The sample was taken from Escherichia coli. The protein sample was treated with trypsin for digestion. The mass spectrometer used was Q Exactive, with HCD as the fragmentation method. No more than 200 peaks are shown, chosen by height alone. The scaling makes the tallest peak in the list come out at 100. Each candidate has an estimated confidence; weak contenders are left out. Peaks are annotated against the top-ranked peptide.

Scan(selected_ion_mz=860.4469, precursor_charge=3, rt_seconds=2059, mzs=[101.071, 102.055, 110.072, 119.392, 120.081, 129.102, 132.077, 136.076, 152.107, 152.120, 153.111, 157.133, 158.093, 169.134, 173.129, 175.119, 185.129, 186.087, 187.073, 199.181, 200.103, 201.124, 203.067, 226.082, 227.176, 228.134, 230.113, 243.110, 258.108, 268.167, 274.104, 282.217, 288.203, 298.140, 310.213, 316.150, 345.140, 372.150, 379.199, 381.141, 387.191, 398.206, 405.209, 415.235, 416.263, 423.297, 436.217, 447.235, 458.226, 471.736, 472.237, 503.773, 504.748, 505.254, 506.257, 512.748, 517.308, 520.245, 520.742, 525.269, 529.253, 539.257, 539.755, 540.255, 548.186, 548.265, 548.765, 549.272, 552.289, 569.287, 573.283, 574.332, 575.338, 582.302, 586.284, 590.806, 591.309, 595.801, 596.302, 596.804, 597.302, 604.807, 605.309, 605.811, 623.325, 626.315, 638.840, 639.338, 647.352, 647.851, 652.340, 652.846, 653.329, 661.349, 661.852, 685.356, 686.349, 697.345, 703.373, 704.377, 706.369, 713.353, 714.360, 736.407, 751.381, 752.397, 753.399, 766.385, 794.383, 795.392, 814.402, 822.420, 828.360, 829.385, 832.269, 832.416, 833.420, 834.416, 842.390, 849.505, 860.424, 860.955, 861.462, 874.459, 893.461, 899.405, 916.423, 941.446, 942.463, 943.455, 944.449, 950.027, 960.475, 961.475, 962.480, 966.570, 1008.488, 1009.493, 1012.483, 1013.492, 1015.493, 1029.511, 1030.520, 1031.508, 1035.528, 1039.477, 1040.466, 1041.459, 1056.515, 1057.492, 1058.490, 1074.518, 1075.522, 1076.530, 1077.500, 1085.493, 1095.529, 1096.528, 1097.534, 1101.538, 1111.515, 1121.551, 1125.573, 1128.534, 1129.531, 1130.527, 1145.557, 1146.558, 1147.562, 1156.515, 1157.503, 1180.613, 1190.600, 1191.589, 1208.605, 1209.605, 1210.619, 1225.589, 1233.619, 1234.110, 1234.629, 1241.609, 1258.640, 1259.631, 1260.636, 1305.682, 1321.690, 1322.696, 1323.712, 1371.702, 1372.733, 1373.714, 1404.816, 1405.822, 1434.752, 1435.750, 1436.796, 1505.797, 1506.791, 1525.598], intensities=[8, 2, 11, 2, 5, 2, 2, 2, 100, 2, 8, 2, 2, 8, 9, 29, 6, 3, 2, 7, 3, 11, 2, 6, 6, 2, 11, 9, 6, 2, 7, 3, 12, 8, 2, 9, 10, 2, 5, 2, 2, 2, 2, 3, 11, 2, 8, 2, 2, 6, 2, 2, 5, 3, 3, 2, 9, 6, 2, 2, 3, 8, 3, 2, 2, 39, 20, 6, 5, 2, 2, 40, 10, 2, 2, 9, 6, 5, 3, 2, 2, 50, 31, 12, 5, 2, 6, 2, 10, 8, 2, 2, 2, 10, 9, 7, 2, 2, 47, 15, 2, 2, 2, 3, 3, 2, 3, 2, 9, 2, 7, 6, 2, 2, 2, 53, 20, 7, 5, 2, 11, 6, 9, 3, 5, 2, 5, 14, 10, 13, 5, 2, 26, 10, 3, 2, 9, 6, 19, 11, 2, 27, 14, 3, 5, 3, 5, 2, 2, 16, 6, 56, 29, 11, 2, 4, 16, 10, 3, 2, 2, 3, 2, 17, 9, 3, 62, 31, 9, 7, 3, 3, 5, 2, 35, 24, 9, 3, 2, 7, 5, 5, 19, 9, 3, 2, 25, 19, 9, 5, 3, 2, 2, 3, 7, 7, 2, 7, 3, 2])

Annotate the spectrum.
175.119 y1, 288.203 y2, 416.263 y3, 517.308 y4, 574.332 y5, 703.373 y6, 832.416 y7, 960.475 y8, 1074.518 y9, 1145.557 y10, 573.283 y10^2, 1258.640 y11, 1233.619 y22^2, 201.124 b2, 316.150 b3, 387.191 b4, 458.226 b5, 586.284 b6, 794.383 b8, 941.446 b9, 1012.483 b10, 1208.605 b11, 604.807 b11^2, 1321.690 b12, 661.349 b12^2, 874.459 b16^2, 158.093 y1-17, 685.356 y6-18, 686.349 y6-17, 814.402 y7-18, 942.463 y8-18, 943.455 y8-17, 471.736 y8-18^2, 1056.515 y9-18, 1057.492 y9-17, 529.253 y9-17^2, 1128.534 y10-17, 1241.609 y11-17, 298.140 b3-18, 1190.600 b11-18, 595.801 b11-18^2, 652.340 b12-18^2, 173.129 a2, 766.385 a8, 1180.613 a11, 157.133 internal LA-28, 185.129 internal LA, 186.087 internal AN, 187.073 internal DA, 199.181 internal LL-28, 200.103 internal AQ, 203.067 internal SD, 227.176 internal LL, 230.113 internal TQ, 243.110 internal NQ, 258.108 internal QE, 268.167 internal AK(cr), 274.104 internal SDA, 282.217 internal K(cr)L-28, 310.213 internal K(cr)L, 345.140 internal SDAA, 372.150 internal NQE, 415.235 internal FAK(cr), 423.297 internal K(cr)LL, 101.071 imm(Q), 102.055 imm(E), 110.072 imm(H), 120.081 imm(F), 472.237 y8-18^2 isotope, 575.338 y5 isotope, 596.302 b11-18^2 isotope, 596.804 b11-18^2 2nd isotope, 597.302 b11-18^2 3rd isotope, 605.309 b11^2 isotope, 605.811 b11^2 2nd isotope, 652.846 b12-18^2 isotope, 661.852 b12^2 isotope, 704.377 y6 isotope, 795.392 b8 isotope, 833.420 y7 isotope, 834.416 y7 2nd isotope, 961.475 y8 isotope, 962.480 y8 2nd isotope, 1013.492 b10 isotope, 1058.490 y9-17 isotope, 1075.522 y9 isotope, 1076.530 y9 2nd isotope, 1129.531 y10-17 isotope, 1130.527 y10-17 2nd isotope, 1146.558 y10 isotope, 1147.562 y10 2nd isotope, 1209.605 b11 isotope, 1210.619 b11 2nd isotope, 1322.696 b12 isotope

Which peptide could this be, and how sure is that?
1) ISDAAQAHFAK(cr)LLANQEEGTQIR (0.99)

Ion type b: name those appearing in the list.
b2, b3, b4, b5, b6, b8, b9, b10, b11, b12 and b16.

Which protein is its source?
Fe/S biogenesis protein NfuA (nfuA, P63022), residues 4 to 26.

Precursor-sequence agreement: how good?
Referenced to the computed m/z of 860.4453, the error is +1.9 ppm.